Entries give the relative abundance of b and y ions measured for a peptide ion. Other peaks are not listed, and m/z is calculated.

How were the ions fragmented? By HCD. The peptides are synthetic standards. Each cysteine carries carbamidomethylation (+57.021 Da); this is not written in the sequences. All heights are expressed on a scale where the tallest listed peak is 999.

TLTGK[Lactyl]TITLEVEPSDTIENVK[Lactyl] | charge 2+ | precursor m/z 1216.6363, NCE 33
215.139 524 b2
316.187 363 b3
373.208 85 b4
561.288 371 y4
573.324 362 b5
674.372 333 y5
775.420 201 y6
787.456 92 b7
888.504 81 b8
1074.531 999 y9
1203.574 586 y10
1302.642 540 y11
1431.685 843 y12
1544.769 471 y13
1645.817 729 y14
1758.901 220 y15
1859.948 207 y16

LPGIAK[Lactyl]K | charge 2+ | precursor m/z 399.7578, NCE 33
147.113 116 y1
211.144 43 b2
268.166 127 b3
343.216 999 y6(2+)
347.229 323 y2
418.266 379 y3
531.350 180 y4
588.372 912 y5
685.424 294 y6

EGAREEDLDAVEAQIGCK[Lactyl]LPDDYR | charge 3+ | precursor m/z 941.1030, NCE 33
175.119 531 y1
338.182 999 y2
453.209 212 y3
543.739 334 b10(2+)
665.289 814 y5
778.373 211 y6
900.406 198 b8
978.489 246 y7
1015.433 429 b9
1086.470 819 b10
1185.538 268 b11
1314.581 183 b12

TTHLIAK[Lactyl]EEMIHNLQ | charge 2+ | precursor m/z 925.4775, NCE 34
147.076 85 y1
203.103 25 b2
260.160 27 y2
340.162 999 b3
374.203 43 y3
453.246 734 b4
511.262 436 y4
566.330 266 b5
624.346 65 y5
637.367 181 b6
738.879 43 b12(2+)
755.387 59 y6
795.901 54 b13(2+)
824.430 44 y13(2+)
837.483 122 b7
966.525 89 b8
1013.472 67 y8
1095.568 263 b9
1213.588 103 y9
1226.609 177 b10
1284.625 224 y10
1339.693 108 b11
1397.709 238 y11
1476.752 30 b12
1510.793 76 y12